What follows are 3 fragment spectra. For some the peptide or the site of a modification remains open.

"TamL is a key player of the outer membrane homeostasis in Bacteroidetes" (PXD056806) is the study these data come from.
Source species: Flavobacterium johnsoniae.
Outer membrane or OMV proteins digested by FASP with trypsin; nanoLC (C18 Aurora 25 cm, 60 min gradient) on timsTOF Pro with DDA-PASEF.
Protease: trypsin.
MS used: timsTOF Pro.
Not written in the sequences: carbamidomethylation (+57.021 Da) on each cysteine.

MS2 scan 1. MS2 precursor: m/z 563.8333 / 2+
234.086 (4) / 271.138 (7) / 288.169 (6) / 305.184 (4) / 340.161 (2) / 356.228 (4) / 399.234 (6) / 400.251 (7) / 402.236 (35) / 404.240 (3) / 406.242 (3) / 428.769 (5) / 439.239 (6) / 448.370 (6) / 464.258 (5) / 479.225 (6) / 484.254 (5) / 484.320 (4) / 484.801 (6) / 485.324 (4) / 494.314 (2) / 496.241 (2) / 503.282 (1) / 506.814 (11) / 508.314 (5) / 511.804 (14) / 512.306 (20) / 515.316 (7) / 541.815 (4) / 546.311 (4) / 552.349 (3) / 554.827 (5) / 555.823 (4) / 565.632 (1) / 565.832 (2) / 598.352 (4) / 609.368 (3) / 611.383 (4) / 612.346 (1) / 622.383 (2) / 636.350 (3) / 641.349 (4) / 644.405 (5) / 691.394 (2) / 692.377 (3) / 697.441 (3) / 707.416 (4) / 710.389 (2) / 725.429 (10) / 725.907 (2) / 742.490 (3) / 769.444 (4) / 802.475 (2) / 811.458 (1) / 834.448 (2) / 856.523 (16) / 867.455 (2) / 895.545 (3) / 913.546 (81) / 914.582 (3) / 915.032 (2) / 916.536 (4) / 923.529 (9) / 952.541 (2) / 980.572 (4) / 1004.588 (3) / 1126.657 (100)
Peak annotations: 305.184 (y_3); 402.236 (y_4); 515.316 (y_5); 742.490 (y_7); 400.251 (y_8^2); 856.523 (y_9); 428.769 (y_9^2); 913.546 (y_10); 506.814 (y_11^2); 271.138 (b_3); 484.254 (b_6); 612.346 (b_7); 725.429 (b_8); 923.529 (b_10); 980.572 (b_11); 895.545 (y_10-H2O); 707.416 (b_8-H2O); 554.827 (prec-H2O^2); 1126.657 (prec)
Possible sequences:
#1 NVGGGVKIPTGK	secure
Organism: Flavobacterium johnsoniae; Neutral mass: 1125.652 Da

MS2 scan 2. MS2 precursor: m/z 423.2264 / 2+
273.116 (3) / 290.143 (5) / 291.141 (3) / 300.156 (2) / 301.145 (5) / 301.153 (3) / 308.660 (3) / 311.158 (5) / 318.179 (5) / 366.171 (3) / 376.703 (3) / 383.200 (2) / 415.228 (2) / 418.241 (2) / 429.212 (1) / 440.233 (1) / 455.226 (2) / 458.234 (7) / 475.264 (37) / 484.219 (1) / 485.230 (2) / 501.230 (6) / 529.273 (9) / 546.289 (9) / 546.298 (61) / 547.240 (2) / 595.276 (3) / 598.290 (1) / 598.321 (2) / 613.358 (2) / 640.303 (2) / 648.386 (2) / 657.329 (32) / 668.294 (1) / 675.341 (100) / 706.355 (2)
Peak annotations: 290.143 (y_2); 418.241 (y_3); 475.264 (y_4); 546.298 (y_5); 675.341 (y_6); 300.156 (b_3); 273.116 (y_2-NH3); 458.234 (y_4-NH3); 529.273 (y_5-NH3); 657.329 (y_6-H2O); 301.153 (int. GKD)
Possible sequences:
#1 GIEAGKDR	secure
Organism: Flavobacterium johnsoniae; Neutral mass: 844.438 Da

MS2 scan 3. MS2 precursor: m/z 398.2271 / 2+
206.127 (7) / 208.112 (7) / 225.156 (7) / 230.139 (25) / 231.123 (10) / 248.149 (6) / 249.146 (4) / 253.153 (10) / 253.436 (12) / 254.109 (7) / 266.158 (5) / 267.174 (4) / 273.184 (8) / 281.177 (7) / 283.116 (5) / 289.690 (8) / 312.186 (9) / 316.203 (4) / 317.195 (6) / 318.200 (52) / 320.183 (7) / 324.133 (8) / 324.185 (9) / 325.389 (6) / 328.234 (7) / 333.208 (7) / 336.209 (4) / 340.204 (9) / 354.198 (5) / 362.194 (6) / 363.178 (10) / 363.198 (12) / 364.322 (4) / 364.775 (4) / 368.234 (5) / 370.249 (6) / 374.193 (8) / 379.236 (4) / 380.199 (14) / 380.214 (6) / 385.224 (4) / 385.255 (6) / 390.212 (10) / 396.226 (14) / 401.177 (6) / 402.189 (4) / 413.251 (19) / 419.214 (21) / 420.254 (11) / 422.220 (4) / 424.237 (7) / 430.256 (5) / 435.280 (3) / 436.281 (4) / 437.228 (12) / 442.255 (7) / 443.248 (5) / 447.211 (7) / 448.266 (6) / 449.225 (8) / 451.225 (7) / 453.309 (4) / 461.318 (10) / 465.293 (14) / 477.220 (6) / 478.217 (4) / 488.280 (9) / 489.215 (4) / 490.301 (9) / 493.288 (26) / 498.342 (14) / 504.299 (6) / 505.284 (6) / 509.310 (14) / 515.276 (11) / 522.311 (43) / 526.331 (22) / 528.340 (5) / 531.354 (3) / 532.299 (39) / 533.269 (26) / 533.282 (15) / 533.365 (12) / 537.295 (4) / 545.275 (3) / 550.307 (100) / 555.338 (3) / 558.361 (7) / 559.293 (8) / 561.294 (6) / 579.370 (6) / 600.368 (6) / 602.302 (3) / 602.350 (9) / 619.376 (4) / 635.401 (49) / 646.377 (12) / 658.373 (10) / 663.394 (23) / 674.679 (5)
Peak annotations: 266.158 (b_2); 380.199 (b_3); 493.288 (b_4); 550.307 (b_5); 663.394 (b_6); 248.149 (b_2-H2O); 362.194 (b_3-H2O); 363.178 (b_3-NH3); 532.299 (b_5-H2O); 533.282 (b_5-NH3); 646.377 (b_6-NH3); 465.293 (a_4); 522.311 (a_5); 635.401 (a_6); 413.251 (int. KNLG)
Possible sequences:
#1 HKNLGLN	favoured
Neutral mass: 794.440 Da